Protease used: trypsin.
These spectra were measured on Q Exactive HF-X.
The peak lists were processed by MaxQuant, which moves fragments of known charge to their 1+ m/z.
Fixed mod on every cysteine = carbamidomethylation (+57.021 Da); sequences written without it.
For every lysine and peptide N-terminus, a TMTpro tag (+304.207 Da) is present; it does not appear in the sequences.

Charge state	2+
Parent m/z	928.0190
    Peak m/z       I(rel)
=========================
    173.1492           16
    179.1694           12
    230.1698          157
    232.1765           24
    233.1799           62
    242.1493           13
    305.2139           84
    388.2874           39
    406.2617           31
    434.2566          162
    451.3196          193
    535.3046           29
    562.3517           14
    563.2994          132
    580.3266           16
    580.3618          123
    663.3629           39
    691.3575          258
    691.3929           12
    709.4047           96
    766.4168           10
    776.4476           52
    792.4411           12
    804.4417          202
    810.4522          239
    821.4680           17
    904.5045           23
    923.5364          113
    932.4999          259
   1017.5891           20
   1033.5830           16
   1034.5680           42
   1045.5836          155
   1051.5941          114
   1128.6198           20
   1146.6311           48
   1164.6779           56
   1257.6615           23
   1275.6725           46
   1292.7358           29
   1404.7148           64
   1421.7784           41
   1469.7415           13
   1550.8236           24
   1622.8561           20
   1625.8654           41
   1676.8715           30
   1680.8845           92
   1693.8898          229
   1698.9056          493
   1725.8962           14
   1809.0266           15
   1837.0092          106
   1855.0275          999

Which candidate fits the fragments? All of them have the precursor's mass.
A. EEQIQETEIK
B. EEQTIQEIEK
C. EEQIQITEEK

C

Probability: 0.99
Identified fragments:
* 451.3196 = y1
* 580.3618 = y2
* 709.4047 = y3
* 810.4522 = y4
* 923.5364 = y5
* 1051.5941 = y6
* 1164.6779 = y7
* 1292.7358 = y8
* 1421.7784 = y9
* 434.2566 = b1
* 563.2994 = b2
* 691.3575 = b3
* 804.4417 = b4
* 932.4999 = b5
* 1045.5836 = b6
* 1146.6311 = b7
* 1275.6725 = b8
* 1404.7148 = b9
* 562.3517 = y2-18
* 691.3929 = y3-18
* 792.4411 = y4-18
* 1033.5830 = y6-18
* 1034.5680 = y6-17
* 1128.6198 = b7-18
* 1257.6615 = b8-18
* 406.2617 = a1
* 535.3046 = a2
* 663.3629 = a3
* 776.4476 = a4
* 904.5045 = a5
* 1017.5891 = a6
* 1855.0275 = parent
* 242.1493 = internal-QI
* 305.2139 = intact tag